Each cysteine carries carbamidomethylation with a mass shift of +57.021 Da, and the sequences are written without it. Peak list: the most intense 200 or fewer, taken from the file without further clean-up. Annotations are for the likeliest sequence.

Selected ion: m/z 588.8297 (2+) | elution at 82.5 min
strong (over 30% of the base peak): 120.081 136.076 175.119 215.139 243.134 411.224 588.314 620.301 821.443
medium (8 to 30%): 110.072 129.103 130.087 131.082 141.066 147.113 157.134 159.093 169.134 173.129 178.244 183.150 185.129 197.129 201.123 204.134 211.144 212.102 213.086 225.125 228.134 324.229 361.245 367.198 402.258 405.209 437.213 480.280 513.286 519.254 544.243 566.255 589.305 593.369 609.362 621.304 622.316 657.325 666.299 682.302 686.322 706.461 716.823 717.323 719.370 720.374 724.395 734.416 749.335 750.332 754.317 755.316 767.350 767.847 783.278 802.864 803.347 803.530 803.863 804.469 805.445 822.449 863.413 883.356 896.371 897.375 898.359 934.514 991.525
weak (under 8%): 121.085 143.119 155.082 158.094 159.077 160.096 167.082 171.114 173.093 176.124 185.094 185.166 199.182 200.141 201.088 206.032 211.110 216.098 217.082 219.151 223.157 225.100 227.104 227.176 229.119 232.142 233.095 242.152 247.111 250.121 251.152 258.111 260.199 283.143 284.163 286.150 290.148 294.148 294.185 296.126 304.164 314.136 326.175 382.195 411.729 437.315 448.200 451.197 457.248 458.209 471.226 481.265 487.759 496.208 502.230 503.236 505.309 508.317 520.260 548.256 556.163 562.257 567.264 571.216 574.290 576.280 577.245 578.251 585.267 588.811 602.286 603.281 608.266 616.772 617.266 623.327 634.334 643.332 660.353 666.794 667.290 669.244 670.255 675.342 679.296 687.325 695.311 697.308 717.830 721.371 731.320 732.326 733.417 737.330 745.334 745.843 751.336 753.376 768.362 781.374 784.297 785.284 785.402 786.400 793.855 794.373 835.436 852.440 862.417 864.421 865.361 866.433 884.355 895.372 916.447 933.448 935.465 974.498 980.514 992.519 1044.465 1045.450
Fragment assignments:
immonium F: 120.081
immonium F 13C: 121.085
y1-H2O: 129.103
y1-NH3: 130.087
y1: 147.113
a2: 215.139
b2-H2O: 225.125
b2: 243.134
y2: 260.199
internal-PDT-H2O: 296.126
internal-PDT: 314.136
internal-LLP: 324.229
y3: 361.245
y7++: 411.224
y7++ 13C: 411.729
y4: 508.317
y5: 609.362
y6: 724.395
y7: 821.443
y7 13C: 822.449
y8: 934.514
Sequence: ELLPDTFTLK (secure, 99%)
Chemical formula: C55H89N11O17; Calculated mass: 1175.6438 Da; Precursor error: +0.9 ppm; Explained intensity: 23%; Backbone bonds with an ion: 8 of 9; Neutral mass: 1175.645 Da; Order taken from the database: E1-L2

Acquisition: The origin of the sample is Moorella thermoacetica ATCC 39073. Conditions of this sample: strain: ATCC 39073. Digestion protease: trypsin. Run on Orbitrap Fusion Lumos, fragmented with HCD.